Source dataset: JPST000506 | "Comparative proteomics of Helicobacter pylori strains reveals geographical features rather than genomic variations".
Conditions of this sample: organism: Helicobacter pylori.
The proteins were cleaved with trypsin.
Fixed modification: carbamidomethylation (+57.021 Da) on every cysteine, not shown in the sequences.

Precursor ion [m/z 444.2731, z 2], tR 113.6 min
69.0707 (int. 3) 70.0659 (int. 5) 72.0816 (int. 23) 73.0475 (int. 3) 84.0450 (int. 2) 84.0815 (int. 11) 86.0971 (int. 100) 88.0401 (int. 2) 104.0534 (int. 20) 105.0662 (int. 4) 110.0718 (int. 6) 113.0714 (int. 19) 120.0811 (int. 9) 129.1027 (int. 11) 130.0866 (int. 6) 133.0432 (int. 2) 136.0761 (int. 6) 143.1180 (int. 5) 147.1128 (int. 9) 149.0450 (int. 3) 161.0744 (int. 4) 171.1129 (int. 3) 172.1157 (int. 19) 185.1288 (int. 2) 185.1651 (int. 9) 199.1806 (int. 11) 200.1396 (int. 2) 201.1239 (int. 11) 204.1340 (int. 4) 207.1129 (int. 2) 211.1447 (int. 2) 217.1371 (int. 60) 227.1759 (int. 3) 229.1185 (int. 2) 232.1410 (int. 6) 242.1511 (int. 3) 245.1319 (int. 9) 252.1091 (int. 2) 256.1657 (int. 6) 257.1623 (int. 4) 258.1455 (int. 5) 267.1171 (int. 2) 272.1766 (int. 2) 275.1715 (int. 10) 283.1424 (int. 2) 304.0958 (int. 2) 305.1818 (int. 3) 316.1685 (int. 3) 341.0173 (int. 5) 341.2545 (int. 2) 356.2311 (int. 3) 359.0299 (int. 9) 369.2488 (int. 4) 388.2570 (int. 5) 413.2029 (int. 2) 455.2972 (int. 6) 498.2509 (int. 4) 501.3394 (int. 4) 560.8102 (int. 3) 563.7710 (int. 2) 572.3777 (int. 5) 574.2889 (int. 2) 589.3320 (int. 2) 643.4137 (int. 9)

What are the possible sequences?
* MLAALLQK: confident

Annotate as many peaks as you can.
84.05 imm Q-NH3, 84.08 imm K-NH3, 86.10 imm L/I, 104.05 imm M, 129.10 y1-H2O, 130.09 y1-NH3, 147.11 y1, 185.13 int LA, 199.18 int LL-CO, 217.14 a2, 227.18 int LL, 242.15 int LQ, 245.13 b2, 256.17 int LAA, 257.16 y2-H2O, 258.15 y2-NH3, 275.17 y2, 316.17 b3, 369.25 int LAAL, 388.26 y3, 501.34 y4, 572.38 y5, 643.41 y6